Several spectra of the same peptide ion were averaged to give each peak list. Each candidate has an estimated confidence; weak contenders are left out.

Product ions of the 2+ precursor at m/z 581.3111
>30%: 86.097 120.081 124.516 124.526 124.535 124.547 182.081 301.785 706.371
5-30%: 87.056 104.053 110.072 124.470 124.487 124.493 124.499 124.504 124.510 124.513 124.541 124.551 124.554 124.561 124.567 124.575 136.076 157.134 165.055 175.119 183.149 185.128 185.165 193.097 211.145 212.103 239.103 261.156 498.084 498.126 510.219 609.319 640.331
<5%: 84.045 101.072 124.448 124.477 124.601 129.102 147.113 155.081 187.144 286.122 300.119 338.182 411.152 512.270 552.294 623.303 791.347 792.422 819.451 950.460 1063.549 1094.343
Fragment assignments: 84.045 -> immonium Q-NH3; 86.097 -> immonium L/I; 101.072 -> a1; 136.076 -> immonium Y; 182.081 -> y1; 239.103 -> y2; 300.119 -> internal PSD; 411.152 -> b4-NH3; 510.219 -> b5-NH3; 512.270 -> internal PSDVL; 623.303 -> b6-NH3; 640.331 -> b6; 792.422 -> b8-H2O
Potential peptides:
1. QPSDVLVALGY (confidence 90%)
Modified residues: none | Molecular formula: C53H84N12O17 | Calculated mass: 1160.6077 Da

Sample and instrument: The sample originates from Escherichia coli. Fragmentation was done with HCD.